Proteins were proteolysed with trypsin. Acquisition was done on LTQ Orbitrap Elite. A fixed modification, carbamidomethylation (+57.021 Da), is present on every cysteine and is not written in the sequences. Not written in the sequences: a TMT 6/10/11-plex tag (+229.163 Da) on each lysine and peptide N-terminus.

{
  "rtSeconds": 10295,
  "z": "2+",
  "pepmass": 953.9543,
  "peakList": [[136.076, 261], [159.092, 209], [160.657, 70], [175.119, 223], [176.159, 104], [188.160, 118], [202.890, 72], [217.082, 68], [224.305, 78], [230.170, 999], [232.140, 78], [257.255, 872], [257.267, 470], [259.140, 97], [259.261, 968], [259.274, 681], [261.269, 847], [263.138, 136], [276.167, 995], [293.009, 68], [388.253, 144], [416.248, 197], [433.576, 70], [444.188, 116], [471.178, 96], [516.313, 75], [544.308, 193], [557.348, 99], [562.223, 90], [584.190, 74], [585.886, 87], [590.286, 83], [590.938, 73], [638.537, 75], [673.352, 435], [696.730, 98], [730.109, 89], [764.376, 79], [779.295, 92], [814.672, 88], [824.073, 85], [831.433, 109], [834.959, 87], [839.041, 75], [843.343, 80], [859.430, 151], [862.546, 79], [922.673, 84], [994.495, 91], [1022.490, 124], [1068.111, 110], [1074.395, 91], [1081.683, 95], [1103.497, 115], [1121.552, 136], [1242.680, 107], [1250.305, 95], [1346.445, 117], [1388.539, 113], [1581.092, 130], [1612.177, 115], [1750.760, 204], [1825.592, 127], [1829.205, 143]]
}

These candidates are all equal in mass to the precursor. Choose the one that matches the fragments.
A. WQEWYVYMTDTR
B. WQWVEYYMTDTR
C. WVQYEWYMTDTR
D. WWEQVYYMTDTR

Answer: A (WQEWYVYMTDTR). The matched b and y ions number 8 for A, 5 for B, 4 for C and 5 for D.

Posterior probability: 0.99
Assigned peaks:
m/z 136.076: imm. Y
m/z 159.092: imm. W
m/z 175.119: y(1)
m/z 230.170: cleaved tag
m/z 259.140: y(2)-NH3
m/z 276.167: y(2)
m/z 388.253: a(1)
m/z 416.248: b(1)
m/z 444.188: internal QEW
m/z 516.313: a(2)
m/z 544.308: b(2)
m/z 673.352: b(3)
m/z 831.433: a(4)
m/z 859.430: b(4)
m/z 994.495: a(5)
m/z 1022.490: b(5)
m/z 1121.552: b(6)